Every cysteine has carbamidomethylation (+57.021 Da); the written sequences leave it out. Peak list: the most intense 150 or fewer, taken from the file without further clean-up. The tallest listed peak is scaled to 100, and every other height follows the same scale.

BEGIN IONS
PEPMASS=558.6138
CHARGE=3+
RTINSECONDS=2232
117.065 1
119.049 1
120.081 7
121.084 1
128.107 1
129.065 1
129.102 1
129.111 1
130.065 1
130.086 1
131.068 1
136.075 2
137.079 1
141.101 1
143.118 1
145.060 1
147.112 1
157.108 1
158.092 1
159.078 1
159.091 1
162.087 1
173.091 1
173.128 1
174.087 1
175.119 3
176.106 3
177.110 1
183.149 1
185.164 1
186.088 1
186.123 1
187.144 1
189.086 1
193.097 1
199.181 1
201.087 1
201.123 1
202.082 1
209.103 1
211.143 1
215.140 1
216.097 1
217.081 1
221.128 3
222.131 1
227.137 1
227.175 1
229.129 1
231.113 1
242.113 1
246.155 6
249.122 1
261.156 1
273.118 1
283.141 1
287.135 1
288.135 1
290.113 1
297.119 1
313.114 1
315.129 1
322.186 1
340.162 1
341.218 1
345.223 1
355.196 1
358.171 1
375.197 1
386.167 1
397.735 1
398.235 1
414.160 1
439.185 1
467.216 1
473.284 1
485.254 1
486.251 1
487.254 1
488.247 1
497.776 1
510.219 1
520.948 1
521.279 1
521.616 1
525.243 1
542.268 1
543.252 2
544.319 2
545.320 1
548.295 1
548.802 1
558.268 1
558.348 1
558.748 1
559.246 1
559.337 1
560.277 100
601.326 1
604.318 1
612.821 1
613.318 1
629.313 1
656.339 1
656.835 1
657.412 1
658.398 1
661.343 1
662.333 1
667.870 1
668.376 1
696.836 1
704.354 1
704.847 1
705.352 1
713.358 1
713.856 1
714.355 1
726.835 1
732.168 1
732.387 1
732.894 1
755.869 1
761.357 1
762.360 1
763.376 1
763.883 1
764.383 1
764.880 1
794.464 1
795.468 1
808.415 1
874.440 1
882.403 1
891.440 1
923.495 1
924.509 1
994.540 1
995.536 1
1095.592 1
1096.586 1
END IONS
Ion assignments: y1 +R at 175.119; y3 +GL at 345.223; y4 +Q at 473.284; y5 +A at 544.319; y6 +I at 657.412; y7 +H at 794.464; y7(2+) at 397.735; y8 +E at 923.495; y9 +A at 994.540; y9(2+) at 497.776; y10 +T at 1095.592; y10(2+) at 548.295; y11(2+) +E at 612.821; y12(2+) +S at 656.339; y13(2+) +N at 713.358; y14(2+) +T at 763.883; b2 +FT at 249.122; y1-18 at 157.108; y1-17 at 158.092; y13-18(2+) at 704.354; y13-17(2+) at 704.847; b2-18 at 231.113; a2 at 221.128; immonium F at 120.081; immonium F 13C at 121.084; a2 13C at 222.131; y7(2+) 13C at 398.235; y5 13C at 545.320; y10(2+) 13C at 548.802; y11(2+) 13C at 613.318; y12(2+) 13C at 656.835; y13-17(2+) 13C at 705.352; y13(2+) 13C at 713.856; y13(2+) 13C2 at 714.355; y14(2+) 13C at 764.383; y14(2+) 13C2 at 764.880; y7 13C at 795.468; y9 13C at 995.536; y10 13C at 1096.586
Suggested sequence: FTNSETAEHIAQGLR [0.90]
PTMs: none; Monoisotopic mass: 1672.8169 Da; Matched intensity: 19%; Cleavages seen: 13 of 14; Residues the ladder does not order: G13-L14

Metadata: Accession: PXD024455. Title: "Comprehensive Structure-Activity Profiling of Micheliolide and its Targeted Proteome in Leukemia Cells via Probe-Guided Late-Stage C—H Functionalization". Derived from Homo sapiens. Sample details: strain: M9-ENL1; material: cell lysate; extract: neutravidin pull-down with biotinylated micheliolide probe. Proteins were proteolysed with trypsin. Fragment spectra were generated by HCD and measured on Q Exactive Plus.